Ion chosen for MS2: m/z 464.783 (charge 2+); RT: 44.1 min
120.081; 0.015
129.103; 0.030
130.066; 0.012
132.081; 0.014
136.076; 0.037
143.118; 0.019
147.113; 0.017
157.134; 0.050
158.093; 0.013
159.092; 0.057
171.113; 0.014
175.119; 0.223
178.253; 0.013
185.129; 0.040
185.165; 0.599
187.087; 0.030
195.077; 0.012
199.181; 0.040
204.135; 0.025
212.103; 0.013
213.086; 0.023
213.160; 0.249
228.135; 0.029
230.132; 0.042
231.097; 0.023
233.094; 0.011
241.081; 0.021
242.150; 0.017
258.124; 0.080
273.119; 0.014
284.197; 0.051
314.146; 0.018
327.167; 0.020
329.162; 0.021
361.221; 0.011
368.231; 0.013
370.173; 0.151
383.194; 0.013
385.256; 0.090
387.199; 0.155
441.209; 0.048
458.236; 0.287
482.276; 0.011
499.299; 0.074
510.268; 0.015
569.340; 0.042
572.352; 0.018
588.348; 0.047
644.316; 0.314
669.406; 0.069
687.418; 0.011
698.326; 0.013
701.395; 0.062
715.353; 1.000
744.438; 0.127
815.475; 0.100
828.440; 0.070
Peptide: IAGVNLSVR - 99%
Mods: none; Molecular formula: C40H73N13O12; Explained intensity: 15%; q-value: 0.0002
Fragment assignments: 157.134 is a2, 158.093 is y1-NH3, 175.119 is y1, 185.129 is b2, 242.150 is b3, 361.221 is y3, 588.348 is y5, 669.406 is y6-H2O, 687.418 is y6, 744.438 is y7, 815.475 is y8
Looks chimeric with: VIAWAPDR (2+, m/z 464.26): 213.160 is b2, 284.197 is b3, 387.199 is y3, 458.236 is y4, 644.316 is y5, 715.353 is y6, 828.440 is y7

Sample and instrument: Organism of origin: Moorella thermoacetica ATCC 39073. Recorded for this sample: strain: ATCC 39073. Proteolytic enzyme: trypsin. Setup: Orbitrap Fusion Lumos, HCD.